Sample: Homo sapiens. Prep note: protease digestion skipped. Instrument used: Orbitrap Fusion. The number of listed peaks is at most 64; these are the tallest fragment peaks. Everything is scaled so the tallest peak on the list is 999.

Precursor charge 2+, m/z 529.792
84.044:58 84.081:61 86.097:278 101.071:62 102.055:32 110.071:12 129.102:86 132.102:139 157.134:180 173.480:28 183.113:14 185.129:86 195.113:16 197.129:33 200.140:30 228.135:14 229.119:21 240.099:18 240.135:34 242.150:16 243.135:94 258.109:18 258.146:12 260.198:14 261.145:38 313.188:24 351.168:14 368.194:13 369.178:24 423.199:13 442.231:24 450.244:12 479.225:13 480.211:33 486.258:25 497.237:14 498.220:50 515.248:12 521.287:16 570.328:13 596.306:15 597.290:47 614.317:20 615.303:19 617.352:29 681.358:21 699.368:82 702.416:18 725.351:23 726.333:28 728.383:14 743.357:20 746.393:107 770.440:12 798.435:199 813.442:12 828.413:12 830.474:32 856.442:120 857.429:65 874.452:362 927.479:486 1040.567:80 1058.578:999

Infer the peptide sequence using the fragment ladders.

Taking the precursor at m/z 529.792 with its charge of 2+, we get a neutral mass of 1057.569 Da.

y ions: C-terminus first, starting mass water plus a proton (19.018):
y1 132.102: +113.084 = L/I
y2 261.145: +129.043 = E
y? 617.352: +356.207 = a gap (residues unknown)
y? 746.393: +129.041 = E
y? 874.452: +128.059 = Q
The last y ion falls 184.12 short of MH+, which corresponds to possibly A + L/I

b ladder (N-terminus first), start = proton (1.007):
b2 185.129: +184.122 = possibly A + L/I
b3 313.188: +128.059 = Q
b4 442.231: +129.043 = E
b5 570.328: +128.097 = K
b6 699.368: +129.040 = E
b7 798.435: +99.067 = V
b8 927.479: +129.044 = E
From the last b ion up to MH+ less water: 113.09 = L/I

From these steps alone: <gap 184.122>QEKEVEL. Each L may be isoleucine.

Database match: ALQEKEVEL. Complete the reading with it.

184.122: AL, 184.121 by calculation
Peptide mass: 1057.566 Da (calculated).

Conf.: firm
Assigned peaks:
1058.578 → prec
927.479 → b8
874.452 → y7
86.097 → imm. L/I
798.435 → b7
157.134 → a2
132.102 → y1
856.442 → y7-H2O
746.393 → y6
243.135 → y2-H2O
185.129 → b2
699.368 → b6
857.429 → y7-NH3
101.071 → imm. Q
84.081 → imm. K-NH3
84.044 → imm. E-H2O
261.145 → y2
240.135 → internal EK-H2O
102.055 → imm. E
617.352 → y5
486.258 → internal EKEV
313.188 → b3
442.231 → b4
681.358 → b6-H2O
229.119 → internal EV
240.099 → internal QE-H2O
258.109 → internal QE
242.150 → internal LQ
728.383 → y6-H2O
570.328 → b5
515.248 → internal QEKE
770.440 → a7
258.146 → internal EK